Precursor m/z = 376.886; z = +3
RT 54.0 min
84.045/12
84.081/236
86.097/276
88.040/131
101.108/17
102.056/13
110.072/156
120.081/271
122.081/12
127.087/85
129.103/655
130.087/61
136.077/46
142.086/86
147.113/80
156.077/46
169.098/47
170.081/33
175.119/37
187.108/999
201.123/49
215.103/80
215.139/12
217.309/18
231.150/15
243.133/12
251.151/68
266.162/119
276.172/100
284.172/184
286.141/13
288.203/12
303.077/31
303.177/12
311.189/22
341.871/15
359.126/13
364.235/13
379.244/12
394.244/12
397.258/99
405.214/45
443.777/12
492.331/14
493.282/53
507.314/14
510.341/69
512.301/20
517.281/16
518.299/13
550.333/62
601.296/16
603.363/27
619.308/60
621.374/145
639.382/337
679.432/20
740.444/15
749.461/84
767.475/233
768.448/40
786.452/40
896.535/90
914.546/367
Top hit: DVFKEIIHK
How sure: 99%
PTMs: none
Elemental formula: C53H85N13O14
Explained intensity: 85%
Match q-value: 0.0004
From protein: Pentatricopeptide repeat-containing protein 1, mitochondrial (PTCD1, O75127)
Protein positions: 268-276
Protein's organism: Homo sapiens
Measured neutral mass: 1127.636 Da
What each peak is: immonium E-H2O = 84.045 | immonium K-NH3 = 84.081 | immonium L/I = 86.097 | a1 = 88.040 | immonium K = 101.108 | immonium E = 102.056 | immonium H = 110.072 | immonium F = 120.081 | y1-H2O = 129.103 | y1-NH3 = 130.087 | y1 = 147.113 | a2 = 187.108 | b2 = 215.103 | EI-CO internal = 215.139 | EI internal = 243.133 | IH internal = 251.151 | y2-H2O = 266.162 | FK internal = 276.172 | y2 = 284.172 | y5-H2O^2 = 311.189 | IIH internal = 364.235 | y3-H2O = 379.244 | y3 = 397.258 | FKE internal = 405.214 | y4-H2O = 492.331 | y8^2 = 507.314 | y4 = 510.341 | FKEI internal = 518.299 | b5-H2O = 601.296 | b5 = 619.308 | y5-H2O = 621.374 | y5 = 639.382 | y6-H2O = 749.461 | y6 = 767.475 | y7-H2O = 896.535 | y7 = 914.546

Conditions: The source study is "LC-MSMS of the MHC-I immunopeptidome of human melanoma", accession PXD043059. The sample comes from Homo sapiens. The sample: extract: MHC class I immunoprecipitated peptides. The peptides went into the measurement without being digested by a protease. MS used: orbitrap.